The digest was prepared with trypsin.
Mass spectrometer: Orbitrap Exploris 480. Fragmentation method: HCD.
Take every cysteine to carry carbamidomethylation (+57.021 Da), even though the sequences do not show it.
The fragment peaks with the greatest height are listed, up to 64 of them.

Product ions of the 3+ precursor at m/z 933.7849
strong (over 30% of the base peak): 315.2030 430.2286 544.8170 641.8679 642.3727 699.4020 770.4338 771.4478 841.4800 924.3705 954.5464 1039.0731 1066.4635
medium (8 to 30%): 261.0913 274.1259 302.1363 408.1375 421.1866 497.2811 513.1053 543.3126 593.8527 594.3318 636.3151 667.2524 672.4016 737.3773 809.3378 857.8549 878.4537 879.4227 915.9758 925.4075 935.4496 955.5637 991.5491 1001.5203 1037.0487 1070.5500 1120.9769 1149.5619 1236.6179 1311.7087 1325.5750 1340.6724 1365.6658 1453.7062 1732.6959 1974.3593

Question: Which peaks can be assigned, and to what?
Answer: 315.2030 y3; 430.2286 y4; 543.3126 y5; 642.3727 y6; 699.4020 y7; 770.4338 y8; 841.4800 y9; 954.5464 y10; 1311.7087 y13; 809.3378 b8; 924.3705 b9; 1066.4635 b11; 1325.5750 b14; 1732.6959 b17; 408.1375 internal YED

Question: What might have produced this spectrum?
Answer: ESSGPFGFN(+0.98)AATGTYEDLLAAGVIDPAK, fairly confident, 90%

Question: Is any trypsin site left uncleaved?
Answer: Zero.